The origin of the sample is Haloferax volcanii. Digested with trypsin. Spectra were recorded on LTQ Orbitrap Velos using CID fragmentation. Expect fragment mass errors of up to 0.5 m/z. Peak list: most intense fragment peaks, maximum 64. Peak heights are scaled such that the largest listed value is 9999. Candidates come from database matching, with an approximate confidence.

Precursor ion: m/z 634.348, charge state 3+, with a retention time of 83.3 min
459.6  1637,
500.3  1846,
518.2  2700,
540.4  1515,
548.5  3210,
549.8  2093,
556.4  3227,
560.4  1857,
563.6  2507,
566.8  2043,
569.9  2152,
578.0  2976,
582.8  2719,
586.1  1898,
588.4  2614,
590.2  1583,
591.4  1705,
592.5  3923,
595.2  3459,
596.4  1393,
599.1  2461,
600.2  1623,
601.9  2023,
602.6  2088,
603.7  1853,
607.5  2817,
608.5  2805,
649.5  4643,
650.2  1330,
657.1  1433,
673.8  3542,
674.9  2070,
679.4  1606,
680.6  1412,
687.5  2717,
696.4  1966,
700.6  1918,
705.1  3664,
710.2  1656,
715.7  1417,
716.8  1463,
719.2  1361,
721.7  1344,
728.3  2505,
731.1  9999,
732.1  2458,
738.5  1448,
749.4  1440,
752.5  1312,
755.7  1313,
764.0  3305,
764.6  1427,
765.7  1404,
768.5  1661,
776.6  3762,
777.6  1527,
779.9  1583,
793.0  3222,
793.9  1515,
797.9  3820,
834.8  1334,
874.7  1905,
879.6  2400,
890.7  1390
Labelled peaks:
| m/z | ion |
|---|---|
| 518.2 | b5 |
| 556.4 | y6 |
| 563.6 | b11 2+ |
| 673.8 | b13 2+ |
| 728.3 | y15 2+ |
| 776.6 | y8 |
| 777.6 | y8 isotope |
Putative peptide: M(+15.99)GIEAPKGVLLYGPPGTGK (uncertain, 60%) or other (uncertain, 40%)